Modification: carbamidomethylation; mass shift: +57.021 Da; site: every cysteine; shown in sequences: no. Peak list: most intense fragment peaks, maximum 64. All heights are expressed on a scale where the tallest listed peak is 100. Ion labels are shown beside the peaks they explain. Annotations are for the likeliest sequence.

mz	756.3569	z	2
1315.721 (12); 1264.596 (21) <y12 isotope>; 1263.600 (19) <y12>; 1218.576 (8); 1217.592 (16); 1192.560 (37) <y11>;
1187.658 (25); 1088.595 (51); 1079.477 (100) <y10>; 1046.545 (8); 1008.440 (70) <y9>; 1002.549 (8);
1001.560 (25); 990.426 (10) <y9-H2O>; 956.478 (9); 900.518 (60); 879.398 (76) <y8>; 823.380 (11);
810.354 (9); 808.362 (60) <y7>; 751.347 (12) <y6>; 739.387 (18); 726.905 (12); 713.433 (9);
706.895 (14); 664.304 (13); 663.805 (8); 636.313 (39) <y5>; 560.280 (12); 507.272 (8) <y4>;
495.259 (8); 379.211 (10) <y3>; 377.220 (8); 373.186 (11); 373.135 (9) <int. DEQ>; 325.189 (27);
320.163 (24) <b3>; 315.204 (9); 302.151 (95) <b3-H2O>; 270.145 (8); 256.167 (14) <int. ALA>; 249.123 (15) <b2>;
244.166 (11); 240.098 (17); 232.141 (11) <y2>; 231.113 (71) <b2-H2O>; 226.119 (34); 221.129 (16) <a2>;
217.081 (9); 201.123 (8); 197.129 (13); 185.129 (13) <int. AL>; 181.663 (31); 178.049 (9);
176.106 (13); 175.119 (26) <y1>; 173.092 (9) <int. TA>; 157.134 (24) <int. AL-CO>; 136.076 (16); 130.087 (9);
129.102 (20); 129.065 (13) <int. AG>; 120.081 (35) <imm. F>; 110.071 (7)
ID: FTALAEAGDEQFGR
Confidence: probable
PTMs: none
Elemental formula: C66H98N18O23
Calculated mass: 1510.7052 Da
Precursor error: -3.9 ppm
Explained intensity: 58%
Cleavages seen: 12 of 13
Neutral mass: 1510.699 Da
Order not shown by the fragments: F1-T2

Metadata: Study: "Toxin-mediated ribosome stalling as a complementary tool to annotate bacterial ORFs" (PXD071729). The biological material was derived from Mycobacterium tuberculosis H37Rv. Digest: trypsin. The mass spectrometer was Orbitrap Eclipse.